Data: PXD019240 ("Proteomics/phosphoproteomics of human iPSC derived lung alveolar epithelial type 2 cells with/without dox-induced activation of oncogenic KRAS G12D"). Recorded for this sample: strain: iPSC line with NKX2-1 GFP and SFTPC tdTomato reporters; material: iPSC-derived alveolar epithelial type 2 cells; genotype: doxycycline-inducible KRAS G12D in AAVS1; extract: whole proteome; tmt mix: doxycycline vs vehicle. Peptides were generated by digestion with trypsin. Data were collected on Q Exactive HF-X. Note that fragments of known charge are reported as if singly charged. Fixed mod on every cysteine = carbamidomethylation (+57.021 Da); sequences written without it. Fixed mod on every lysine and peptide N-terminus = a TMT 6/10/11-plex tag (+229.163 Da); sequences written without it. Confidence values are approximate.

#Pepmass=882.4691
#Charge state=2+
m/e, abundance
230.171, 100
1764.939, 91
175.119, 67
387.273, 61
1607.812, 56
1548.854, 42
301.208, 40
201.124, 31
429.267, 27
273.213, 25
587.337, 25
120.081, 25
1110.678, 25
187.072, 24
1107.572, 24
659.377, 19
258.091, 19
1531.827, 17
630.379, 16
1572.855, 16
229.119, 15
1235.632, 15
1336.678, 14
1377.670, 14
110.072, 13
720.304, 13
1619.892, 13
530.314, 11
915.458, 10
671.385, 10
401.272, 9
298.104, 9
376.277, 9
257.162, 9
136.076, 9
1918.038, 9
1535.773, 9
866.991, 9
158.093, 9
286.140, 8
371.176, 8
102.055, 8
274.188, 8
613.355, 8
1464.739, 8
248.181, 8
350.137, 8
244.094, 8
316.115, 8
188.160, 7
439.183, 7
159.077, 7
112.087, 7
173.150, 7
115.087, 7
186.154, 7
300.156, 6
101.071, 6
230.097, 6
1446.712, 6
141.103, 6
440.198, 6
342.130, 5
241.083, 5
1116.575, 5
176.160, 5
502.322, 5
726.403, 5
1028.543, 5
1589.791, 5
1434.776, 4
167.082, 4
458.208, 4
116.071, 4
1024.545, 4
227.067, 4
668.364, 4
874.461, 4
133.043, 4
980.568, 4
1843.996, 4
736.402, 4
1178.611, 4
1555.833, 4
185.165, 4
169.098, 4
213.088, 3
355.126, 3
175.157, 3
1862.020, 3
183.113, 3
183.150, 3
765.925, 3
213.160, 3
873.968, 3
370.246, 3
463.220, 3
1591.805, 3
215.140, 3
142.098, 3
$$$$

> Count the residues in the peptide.
14 amino acid residues.

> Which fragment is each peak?
ion	m/z
y1 +R	175.12
y2 +V	274.19
y3 +I	387.27
y6 +SFD	736.40
b1 +A	301.21
b2 +Q	429.27
b3 +T	530.31
b4 +G	587.34
b7 +APC	915.46
b8 +L	1028.54
b11 +SFD	1377.67
y1-NH3	158.09
y2-NH3	257.16
y3-NH3	370.25
y13-NH3	1446.71
a1	273.21
a2	401.27
a3	502.32
SFD internal	350.14
PCL internal	371.18
PCLS internal	458.21
LSFD internal	463.22
PCLSFD internal	720.30
Q immonium	101.07
R-NH3 immonium	112.09
F immonium	120.08
C(cam) immonium	133.04
whole tag	230.17

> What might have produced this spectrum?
{"AQTGAPCLSFDIVR": "firm, 99%"}

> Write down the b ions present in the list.
b1, b2, b3, b4, b7, b8 and b11.

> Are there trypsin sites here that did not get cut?
Zero missed sites.

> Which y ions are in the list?
y1, y2, y3 and y6.

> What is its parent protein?
Glutamate-rich WD repeat-containing protein 1 (GRWD1, Q9BQ67), residues 60 to 73.